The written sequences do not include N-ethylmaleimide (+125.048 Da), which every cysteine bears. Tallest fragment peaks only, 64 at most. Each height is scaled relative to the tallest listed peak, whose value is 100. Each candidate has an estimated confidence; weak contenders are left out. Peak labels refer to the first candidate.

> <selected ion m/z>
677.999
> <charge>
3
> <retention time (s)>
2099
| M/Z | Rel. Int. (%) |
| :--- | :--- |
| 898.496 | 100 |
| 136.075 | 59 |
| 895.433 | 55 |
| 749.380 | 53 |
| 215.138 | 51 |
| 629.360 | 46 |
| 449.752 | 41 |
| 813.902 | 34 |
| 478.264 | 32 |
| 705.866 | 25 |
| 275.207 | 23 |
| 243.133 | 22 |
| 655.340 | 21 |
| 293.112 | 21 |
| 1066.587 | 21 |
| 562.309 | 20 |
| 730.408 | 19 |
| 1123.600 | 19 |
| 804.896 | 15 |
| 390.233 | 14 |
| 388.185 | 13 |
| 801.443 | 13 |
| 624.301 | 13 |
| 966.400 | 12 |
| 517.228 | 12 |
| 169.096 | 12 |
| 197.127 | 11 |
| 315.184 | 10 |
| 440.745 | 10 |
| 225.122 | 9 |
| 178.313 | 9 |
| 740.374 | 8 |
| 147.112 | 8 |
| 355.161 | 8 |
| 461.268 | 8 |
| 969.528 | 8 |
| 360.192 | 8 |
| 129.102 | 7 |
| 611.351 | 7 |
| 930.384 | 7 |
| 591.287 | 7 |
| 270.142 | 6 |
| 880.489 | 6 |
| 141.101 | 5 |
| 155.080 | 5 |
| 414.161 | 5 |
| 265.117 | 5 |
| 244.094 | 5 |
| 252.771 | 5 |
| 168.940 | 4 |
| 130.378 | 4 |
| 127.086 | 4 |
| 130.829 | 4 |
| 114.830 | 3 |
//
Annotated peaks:
- 147.112: y1
- 275.207: y2
- 390.233: y3
- 461.268: y4
- 629.360: y6
- 315.184: y6++
- 730.408: y7
- 801.443: y8
- 898.496: y9
- 449.752: y9++
- 969.528: y10
- 1066.587: y11
- 1123.600: y12
- 562.309: y12++
- 655.340: y14++
- 705.866: y15++
- 749.380: y16++
- 813.902: y17++
- 895.433: y18++
- 243.133: b2
- 966.400: b9
- 129.102: y1-H2O
- 611.351: y6-H2O
- 880.489: y9-H2O
- 440.745: y9-H2O++
- 740.374: y16-H2O++
- 804.896: y17-H2O++
- 225.122: b2-H2O
- 388.185: b3-H2O
- 517.228: b4-H2O
- 215.138: a2
- 127.086: internal GP-CO
- 141.101: internal PA-CO
- 155.080: internal GP
- 169.096: internal PA
- 244.094: internal GEG
- 265.117: internal YE-CO
- 270.142: internal PAT
- 293.112: internal YE
- 355.161: internal EGPA
- 136.075: immonium Y
Call: ELYESTGEGPAPATPAADKK (0.99)
PTMs: none
Calculated mass: 2030.9797 Da
Matched intensity: 88%
Observed mass: 2030.975 Da
Stretches of unproven order: E1-L2, G7-E8, P15-A16

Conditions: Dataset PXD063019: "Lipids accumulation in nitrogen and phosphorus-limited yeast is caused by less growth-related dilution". The study covers Yarrowia lipolytica and Rhodotorula toruloides. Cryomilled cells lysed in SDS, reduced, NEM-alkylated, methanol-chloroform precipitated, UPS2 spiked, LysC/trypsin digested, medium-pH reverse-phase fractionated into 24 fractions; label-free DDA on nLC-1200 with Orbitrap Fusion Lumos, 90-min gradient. The sample: strain: IFO0880; material: cells; method: label-free data-dependent acquisition, Orbitrap Fusion Lumos. Protease: trypsin. The data were collected using HCD fragmentation.